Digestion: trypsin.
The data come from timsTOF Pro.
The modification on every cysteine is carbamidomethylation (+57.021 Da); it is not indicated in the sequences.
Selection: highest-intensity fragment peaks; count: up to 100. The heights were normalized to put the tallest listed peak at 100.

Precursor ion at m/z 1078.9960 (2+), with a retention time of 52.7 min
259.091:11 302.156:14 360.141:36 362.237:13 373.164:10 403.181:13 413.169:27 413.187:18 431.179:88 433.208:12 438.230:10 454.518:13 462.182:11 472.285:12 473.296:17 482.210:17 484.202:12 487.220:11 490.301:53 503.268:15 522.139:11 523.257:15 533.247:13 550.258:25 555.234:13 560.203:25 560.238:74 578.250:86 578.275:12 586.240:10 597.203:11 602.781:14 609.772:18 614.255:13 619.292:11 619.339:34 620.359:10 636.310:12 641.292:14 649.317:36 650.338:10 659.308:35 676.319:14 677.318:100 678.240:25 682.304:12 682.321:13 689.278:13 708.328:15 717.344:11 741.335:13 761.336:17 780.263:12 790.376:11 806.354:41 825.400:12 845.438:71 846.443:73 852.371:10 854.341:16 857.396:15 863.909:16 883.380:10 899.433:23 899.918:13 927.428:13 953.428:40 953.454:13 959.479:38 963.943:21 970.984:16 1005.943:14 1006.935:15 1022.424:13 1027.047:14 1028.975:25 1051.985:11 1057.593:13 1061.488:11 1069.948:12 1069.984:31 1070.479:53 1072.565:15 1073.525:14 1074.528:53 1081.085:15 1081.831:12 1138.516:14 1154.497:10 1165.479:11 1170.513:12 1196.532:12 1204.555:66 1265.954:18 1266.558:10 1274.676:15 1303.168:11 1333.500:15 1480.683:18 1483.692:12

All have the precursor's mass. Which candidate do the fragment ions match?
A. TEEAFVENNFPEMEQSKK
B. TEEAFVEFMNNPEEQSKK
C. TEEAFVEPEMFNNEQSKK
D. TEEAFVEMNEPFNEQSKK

B, which is TEEAFVEFMNNPEEQSKK.

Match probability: 99%
Annotated peaks: 362.24 = y3, 490.30 = y4, 619.34 = y5, 845.44 = y7, 959.48 = y8, 1073.53 = y9, 1204.56 = y10, 602.78 = y10(2+), 676.32 = y11(2+), 1480.68 = y12, 790.38 = y13(2+), 863.91 = y14(2+), 899.43 = y15(2+), 963.94 = y16(2+), 360.14 = b3, 431.18 = b4, 578.25 = b5, 677.32 = b6, 806.35 = b7, 953.43 = b8, 1005.94 = b17(2+), 472.29 = y4-18, 413.17 = b4-18, 560.24 = b5-18, 659.31 = b6-18, 403.18 = a4, 649.32 = a6, 1069.98 = prec-18(2+), 1070.48 = prec-17(2+), 259.09 = internal EE, 484.20 = internal PEEQ, 523.26 = internal FVEF, 846.44 = y7+i